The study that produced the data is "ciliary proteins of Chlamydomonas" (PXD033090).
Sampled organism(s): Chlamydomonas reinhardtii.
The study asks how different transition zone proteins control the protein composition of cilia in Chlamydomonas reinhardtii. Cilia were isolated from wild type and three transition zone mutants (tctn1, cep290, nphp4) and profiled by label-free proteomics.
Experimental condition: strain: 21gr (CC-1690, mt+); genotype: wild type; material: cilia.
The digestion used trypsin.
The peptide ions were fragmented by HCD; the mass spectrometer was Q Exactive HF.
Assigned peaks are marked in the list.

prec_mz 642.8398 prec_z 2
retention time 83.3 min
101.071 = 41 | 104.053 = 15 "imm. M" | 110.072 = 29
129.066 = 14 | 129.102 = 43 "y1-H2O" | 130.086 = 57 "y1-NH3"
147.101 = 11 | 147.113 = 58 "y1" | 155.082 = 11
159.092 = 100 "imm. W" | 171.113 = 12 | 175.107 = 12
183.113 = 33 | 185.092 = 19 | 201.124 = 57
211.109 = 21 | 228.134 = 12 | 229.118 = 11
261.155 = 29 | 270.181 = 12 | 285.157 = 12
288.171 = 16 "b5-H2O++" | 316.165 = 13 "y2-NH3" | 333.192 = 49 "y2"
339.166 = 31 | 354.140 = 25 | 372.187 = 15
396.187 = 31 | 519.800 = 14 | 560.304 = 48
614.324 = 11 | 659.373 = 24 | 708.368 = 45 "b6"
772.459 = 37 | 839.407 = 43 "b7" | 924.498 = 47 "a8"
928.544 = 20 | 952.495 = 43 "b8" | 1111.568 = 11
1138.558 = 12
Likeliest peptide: RPLPEDMIWK
Probability correct: 0.90
Also possible: nothing close
Modifications: none; Formula: C59H93N15O15S; Matched intensity: 46%; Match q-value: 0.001